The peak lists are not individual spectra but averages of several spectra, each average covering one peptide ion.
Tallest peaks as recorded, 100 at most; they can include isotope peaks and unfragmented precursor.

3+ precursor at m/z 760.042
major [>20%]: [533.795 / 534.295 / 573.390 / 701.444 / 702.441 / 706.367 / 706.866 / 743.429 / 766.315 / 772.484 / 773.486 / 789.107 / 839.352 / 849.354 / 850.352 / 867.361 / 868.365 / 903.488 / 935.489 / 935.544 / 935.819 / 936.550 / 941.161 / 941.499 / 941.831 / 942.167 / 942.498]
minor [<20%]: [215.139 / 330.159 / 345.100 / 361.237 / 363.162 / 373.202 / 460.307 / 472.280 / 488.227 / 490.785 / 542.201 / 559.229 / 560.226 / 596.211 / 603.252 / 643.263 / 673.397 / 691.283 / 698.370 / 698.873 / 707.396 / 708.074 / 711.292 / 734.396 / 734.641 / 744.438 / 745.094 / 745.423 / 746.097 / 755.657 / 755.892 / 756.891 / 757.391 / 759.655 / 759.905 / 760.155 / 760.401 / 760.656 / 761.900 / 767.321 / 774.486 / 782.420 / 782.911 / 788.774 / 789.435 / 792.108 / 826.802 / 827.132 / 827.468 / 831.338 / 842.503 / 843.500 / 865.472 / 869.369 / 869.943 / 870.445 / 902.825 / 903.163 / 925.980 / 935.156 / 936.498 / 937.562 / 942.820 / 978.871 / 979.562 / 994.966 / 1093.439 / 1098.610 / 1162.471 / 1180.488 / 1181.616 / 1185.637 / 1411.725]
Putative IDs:
1. ASLTDDYTPESYYAQLVLTK (high, 99%)
PTMs: none
Formula: C103H156N22O36
Theoretical neutral mass: 2277.1053 Da
Backbone bonds with an ion: 13 of 19
Annotated peaks: int(LT) (215.14), int(LTD) (330.16), y3+ (361.24), int(YAQ) (363.16), b4+ (373.20), y4+ (460.31), b5+ (488.23), y5+ (573.39), b6+ (603.25), y6+ (701.44), y6+ isotope (702.44), y12++ (706.37), y12++ isotope (706.87), int(PESYYA) (711.29), y13++ (756.89), y13++ isotope (757.39), b7+ (766.32), b7+ isotope (767.32), y7+ (772.48), y7+ isotope (773.49), y7+ 2nd isotope (774.49), b8-H2O+ (849.35), b8-H2O+ isotope (850.35), b8+ (867.36), b8+ isotope (868.37), b8+ 2nd isotope (869.37), y8+ (935.54), y8+ isotope (936.55), y8+ 2nd isotope (937.56), y17-H2O++ (994.97), b10+ (1093.44), y9+ (1098.61), b11-H2O+ (1162.47), b11+ (1180.49), y10+ (1185.64), y12+ (1411.73)

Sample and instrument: Derived from Zea mays. Acquired with CID fragmentation.